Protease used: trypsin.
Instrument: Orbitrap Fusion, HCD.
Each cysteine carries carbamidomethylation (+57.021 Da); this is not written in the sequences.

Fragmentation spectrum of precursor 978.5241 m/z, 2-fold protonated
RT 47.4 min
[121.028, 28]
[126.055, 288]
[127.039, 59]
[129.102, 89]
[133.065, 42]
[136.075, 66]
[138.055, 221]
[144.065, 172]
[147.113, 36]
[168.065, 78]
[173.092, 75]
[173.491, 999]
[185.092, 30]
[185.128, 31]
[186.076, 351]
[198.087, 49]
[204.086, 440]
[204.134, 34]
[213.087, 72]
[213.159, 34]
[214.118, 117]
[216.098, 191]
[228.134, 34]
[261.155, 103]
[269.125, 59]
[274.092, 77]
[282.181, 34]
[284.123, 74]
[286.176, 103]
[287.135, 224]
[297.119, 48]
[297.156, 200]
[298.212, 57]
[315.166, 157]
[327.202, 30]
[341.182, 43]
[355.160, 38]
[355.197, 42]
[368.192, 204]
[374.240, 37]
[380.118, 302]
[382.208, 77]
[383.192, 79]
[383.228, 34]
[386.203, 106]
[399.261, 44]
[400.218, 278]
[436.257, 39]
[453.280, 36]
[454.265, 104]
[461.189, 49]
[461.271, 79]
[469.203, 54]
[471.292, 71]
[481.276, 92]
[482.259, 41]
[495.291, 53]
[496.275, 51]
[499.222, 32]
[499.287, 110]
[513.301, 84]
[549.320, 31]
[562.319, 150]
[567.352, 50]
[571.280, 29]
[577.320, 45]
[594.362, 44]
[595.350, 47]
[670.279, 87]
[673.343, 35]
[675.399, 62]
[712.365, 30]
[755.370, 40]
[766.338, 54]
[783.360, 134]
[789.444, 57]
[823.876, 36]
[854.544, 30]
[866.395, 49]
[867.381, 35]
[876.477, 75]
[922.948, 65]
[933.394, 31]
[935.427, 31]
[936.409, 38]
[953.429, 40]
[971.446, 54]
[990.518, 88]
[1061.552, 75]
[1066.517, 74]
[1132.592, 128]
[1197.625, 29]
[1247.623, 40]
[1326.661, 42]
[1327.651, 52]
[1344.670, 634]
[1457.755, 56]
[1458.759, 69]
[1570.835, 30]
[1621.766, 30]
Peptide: VNTALLPDAANSNITSIGGK
Confidence: very high, 99%
Modified residues: none
Chemical formula: C83H142N24O30
Monoisotopic mass: 1955.0324 Da
Precursor mass error: +0.7 ppm
Intensity explained: 43%
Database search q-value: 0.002
Residues whose order the peaks leave open: V1-N2
Ion assignments:
- 1344.670: y14
- 400.218: internal NTAL
- 287.135: internal NTA
- 368.192: b4-H2O
- 297.156: b3-H2O
- 315.166: b3
- 562.319: y6
- 1132.592: y12
- 214.118: b2
- 499.287: b5
- 386.203: b4
- 261.155: y3
- 286.176: internal TAL
- 481.276: b5-H2O
- 129.102: y1-H2O
- 990.518: y10
- 461.271: y5
- 876.477: y9
- 1061.552: y11
- 284.123: internal PDA
- 471.292: a5
- 1458.759: y15 iso1
- 675.399: y7
- 269.125: internal NTA-H2O
- 789.444: y8
- 298.212: internal ALL
- 1457.755: y15
- 469.203: internal PDAAN
- 1327.651: y14-NH3
- 595.350: b6-NH3
- 594.362: b6-H2O
- 399.261: internal TALL
- 1326.661: y14-H2O
- 482.259: b5-NH3
- 1247.623: y13
- 355.160: internal PDAA
- 374.240: y4
- 147.113: y1
- 228.134: internal IGG
- 204.134: y2
- 1570.835: y16